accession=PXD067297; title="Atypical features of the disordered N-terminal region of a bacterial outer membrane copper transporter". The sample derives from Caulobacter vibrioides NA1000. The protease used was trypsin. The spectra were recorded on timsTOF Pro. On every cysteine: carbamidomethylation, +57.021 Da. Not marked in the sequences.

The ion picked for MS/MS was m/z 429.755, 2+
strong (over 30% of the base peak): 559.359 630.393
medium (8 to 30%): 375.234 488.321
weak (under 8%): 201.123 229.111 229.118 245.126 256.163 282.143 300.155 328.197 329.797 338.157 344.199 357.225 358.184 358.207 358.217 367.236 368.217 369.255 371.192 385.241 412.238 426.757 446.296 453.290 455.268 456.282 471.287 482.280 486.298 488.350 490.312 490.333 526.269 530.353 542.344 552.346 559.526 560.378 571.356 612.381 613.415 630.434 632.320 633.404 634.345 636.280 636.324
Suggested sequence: DLAALLSR [almost certain]
Molecular formula: C37H67N11O12
Theoretical neutral mass: 857.4971 Da
Matched intensity: 77%
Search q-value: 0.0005
Order not shown by the fragments: D1-L2, L6-R8
Labelled peaks:
201.123	a2
229.118	b2
245.126	y2-NH3
282.143	b3-H2O
300.155	b3
357.225	y3-H2O
358.207	y3-NH3
371.192	b4
375.234	y3
385.241	internal ALLS
471.287	y4-NH3
488.321	y4
559.359	y5
612.381	y6-H2O
630.393	y6